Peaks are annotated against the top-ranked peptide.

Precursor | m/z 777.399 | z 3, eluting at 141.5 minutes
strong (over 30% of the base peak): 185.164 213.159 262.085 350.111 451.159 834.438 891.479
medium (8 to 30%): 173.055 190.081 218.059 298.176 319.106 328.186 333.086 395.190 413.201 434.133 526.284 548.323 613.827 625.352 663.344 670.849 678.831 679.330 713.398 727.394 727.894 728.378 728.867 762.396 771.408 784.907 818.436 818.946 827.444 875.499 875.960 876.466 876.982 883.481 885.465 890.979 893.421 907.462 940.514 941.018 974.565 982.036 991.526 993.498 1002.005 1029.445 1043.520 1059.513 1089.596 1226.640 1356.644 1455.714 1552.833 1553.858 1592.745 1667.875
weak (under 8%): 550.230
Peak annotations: 173.055 [y2-NH3], 185.164 [a2], 190.081 [y2], 213.159 [b2], 218.059 [int. C[+57.0215]G], 262.085 [int. TC[+57.0215]], 298.176 [int. PSL], 319.106 [int. TC[+57.0215]G], 328.186 [b3], 333.086 [y3-NH3], 350.111 [y3], 413.201 [int. DPSL], 434.133 [y4-NH3], 451.159 [y4], 550.230 [y5], 625.352 [b6], 834.438 [b15^2+], 875.499 [b8], 890.979 [b16^2+], 891.479 [b16^2+ isotope], 940.514 [b17^2+], 941.018 [b17^2+ isotope], 974.565 [b9], 982.036 [b18-H2O^2+], 993.498 [y18-NH3^2+], 1002.005 [y18^2+], 1029.445 [y9], 1059.513 [y19^2+], 1592.745 [y14], 1667.875 [b15]
Candidates, best first:
#1 IVDPSLIHVEVVHDNLVTC[+57.0215]GN - confident, 99%
Matched intensity: 60%; Cleavages seen: 12 of 20; Source protein: Lysine-specific demethylase 3A (KDM3A, Q9Y4C1); Species: Homo sapiens; Order not shown by the fragments: I1-V2, P4-L6, E10-V12, H13-N15, G20-N21

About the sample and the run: Organism: Homo sapiens. Sample conditions: strain: K562; treatment: none (nuclear proteome); extract: nuclear extract, FASP digest; method: label-free, SAX fractionation; fraction: SAX pH 5. Spectra were acquired by HCD fragmentation.